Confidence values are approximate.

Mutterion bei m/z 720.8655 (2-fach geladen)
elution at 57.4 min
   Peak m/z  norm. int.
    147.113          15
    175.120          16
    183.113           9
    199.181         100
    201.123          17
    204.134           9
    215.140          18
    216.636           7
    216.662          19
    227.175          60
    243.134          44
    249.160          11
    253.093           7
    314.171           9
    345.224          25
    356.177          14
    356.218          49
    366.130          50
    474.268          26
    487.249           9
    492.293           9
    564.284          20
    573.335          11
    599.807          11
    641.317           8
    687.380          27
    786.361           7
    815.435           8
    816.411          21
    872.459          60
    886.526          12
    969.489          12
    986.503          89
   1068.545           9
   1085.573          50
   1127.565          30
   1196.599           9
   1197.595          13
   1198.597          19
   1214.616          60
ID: IEAPDVSLEGPEGK [85%]
Mods: none | Calculated mass: 1439.7144 Da | Precursor error: +1.4 ppm | Explained intensity: 21% | Backbone bonds with an ion: 6 of 13 | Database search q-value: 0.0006 | Source protein: AHNAK nucleoprotein (AHNAK, A0A3Q1NE82) | Species: Bos taurus
Interpreted peaks:
  147.113 y(1)
  204.134 y(2)
  487.249 y(5)
  816.411 y(8)
  1127.565 y(11)
  564.284 y(11)(2+)
  1198.597 y(12)
  599.807 y(12)(2+)
  243.134 b(2)
  314.171 b(3)
  215.140 a(2)
  641.317 PDVSLE internal

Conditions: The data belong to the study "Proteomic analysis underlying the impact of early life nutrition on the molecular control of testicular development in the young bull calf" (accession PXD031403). The sample was sourced from Bos taurus. Sample conditions: material: testes parenchyma. Protease used: trypsin. How were the spectra acquired? On Q Exactive, using HCD.